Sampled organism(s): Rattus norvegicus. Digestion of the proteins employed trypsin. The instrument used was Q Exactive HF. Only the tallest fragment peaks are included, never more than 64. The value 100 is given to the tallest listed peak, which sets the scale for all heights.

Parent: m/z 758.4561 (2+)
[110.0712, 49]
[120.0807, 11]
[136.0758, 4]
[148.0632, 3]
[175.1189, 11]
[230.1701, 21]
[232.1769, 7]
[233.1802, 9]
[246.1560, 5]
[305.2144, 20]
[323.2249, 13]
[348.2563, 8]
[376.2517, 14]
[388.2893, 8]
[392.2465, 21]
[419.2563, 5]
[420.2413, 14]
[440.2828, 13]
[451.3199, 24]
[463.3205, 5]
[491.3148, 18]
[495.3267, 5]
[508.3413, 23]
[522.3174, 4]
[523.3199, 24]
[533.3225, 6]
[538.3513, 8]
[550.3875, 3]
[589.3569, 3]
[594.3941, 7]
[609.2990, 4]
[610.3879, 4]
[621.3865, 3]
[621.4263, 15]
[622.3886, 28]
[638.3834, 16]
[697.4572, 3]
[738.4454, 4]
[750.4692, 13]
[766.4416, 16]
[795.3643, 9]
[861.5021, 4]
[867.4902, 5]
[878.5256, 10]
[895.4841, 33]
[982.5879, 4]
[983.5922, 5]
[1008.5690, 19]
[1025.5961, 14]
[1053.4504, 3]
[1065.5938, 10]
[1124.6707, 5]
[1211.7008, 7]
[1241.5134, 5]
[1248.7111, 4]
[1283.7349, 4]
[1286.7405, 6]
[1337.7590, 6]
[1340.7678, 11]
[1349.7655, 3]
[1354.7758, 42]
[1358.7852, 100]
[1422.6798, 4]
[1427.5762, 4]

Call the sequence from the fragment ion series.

The 2+ precursor at m/z 758.4561 corresponds to a neutral mass of 1514.898 Da.

Reading from the C-terminal end, the y series starts at water plus a proton (19.018):
y1 451.3199: +432.3021 = K(+304.21)
y2 508.3413: +57.0214 = G
y3 621.4263: +113.0850 = L/I
y4 750.4692: +129.0429 = E
y5 878.5256: +128.0564 = Q
y6 1025.5961: +147.0705 = F
y7 1124.6707: +99.0746 = V
Whole peptide (MH+) minus the last y ion: 391.23 = S with the terminal +304.21

b ions in order from the N-terminus, measured from a proton (1.007):
b1 392.2465: +391.2392 = S with the terminal +304.21
b2 491.3148: +99.0683 = V
b3 638.3834: +147.0686 = F
b4 766.4416: +128.0582 = Q
b5 895.4841: +129.0425 = E
b6 1008.5690: +113.0849 = L/I
b7 1065.5938: +57.0248 = G
MH+ less water exceeds the last b ion by 432.30, corresponding to K(+304.21)

We match the spectrum to [TMTpro]-SVFQELGK[TMTpro], calculated mass 1514.895 Da. The masses do not tell L from I, so that choice is not read from the ladders.

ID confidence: almost certain, 99%
Peak labels:
Imm-F	120.0807
cleaved tag	305.2144
b_1	392.2465
y_1	451.3199
a_2	463.3205
b_2	491.3148
y_2	508.3413
a_3	610.3879
y_3	621.4263
b_3	638.3834
a_4	738.4454
y_4	750.4692
b_4	766.4416
y_5-NH3	861.5021
a_5	867.4902
y_5	878.5256
b_5	895.4841
b_6	1008.5690
y_6	1025.5961
b_7	1065.5938
y_7	1124.6707